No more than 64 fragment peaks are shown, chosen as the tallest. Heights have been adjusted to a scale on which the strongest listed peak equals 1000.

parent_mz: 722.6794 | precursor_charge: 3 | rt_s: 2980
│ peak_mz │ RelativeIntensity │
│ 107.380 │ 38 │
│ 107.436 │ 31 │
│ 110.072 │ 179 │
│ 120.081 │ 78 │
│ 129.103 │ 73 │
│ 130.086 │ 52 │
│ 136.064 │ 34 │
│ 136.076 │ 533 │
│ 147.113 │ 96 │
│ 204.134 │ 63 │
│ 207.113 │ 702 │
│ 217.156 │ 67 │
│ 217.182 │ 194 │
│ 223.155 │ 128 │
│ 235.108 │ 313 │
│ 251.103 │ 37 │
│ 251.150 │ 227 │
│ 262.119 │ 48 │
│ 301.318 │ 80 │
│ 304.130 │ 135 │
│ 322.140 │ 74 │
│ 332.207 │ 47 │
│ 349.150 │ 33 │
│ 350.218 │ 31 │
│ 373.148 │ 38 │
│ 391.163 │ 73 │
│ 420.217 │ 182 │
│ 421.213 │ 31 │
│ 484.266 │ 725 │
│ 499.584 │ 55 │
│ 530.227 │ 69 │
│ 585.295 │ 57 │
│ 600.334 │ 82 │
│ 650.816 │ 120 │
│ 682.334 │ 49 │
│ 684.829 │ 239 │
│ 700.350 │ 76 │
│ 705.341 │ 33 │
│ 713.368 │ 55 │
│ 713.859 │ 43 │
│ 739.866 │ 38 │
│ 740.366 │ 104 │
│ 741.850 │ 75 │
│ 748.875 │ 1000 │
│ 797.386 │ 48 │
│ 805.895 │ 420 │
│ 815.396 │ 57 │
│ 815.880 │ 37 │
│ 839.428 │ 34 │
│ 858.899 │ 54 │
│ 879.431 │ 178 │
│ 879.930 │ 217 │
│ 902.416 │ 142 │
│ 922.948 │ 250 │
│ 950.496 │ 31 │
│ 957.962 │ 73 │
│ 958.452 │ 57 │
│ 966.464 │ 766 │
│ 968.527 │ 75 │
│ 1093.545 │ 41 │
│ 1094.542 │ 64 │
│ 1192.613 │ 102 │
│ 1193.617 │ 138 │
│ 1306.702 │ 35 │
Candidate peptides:
  AYSSFNPVMSDPNRPPCRK - near certain, 99%
Intensity explained: 69%; Taxon: Mus musculus; Measured neutral mass: 2165.016 Da
Peak labels:
y(1)	147.113
y(5)	600.334
y(8)(2+)	484.266
y(10)(2+)	585.295
y(11)(2+)	650.816
y(12)(2+)	700.350
y(13)(2+)	748.875
y(14)(2+)	805.895
y(15)(2+)	879.431
y(16)(2+)	922.948
y(17)(2+)	966.464
b(2)	235.108
b(3)	322.140
y(1)-H2O	129.103
y(1)-NH3	130.086
y(8)-NH3	950.496
y(13)-H2O(2+)	739.866
y(13)-NH3(2+)	740.366
y(14)-NH3(2+)	797.386
b(3)-H2O	304.130
b(4)-H2O	391.163
a(2)	207.113
YS internal	251.103
FN internal	262.119
SFN internal	349.150
PVMSD internal	530.227
immonium F	120.081
immonium Y	136.076
y(15)(2+) iso1	879.930

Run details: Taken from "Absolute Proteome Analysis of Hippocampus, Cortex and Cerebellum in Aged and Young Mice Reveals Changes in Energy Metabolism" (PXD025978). The origin of the sample is Mus musculus. Experimental condition: strain: C57BL/10J; extract: SDS lysate, MED FASP LysC and trypsin digest. Proteolytic enzyme: trypsin. Fragmentation: HCD; instrument: Q Exactive HF.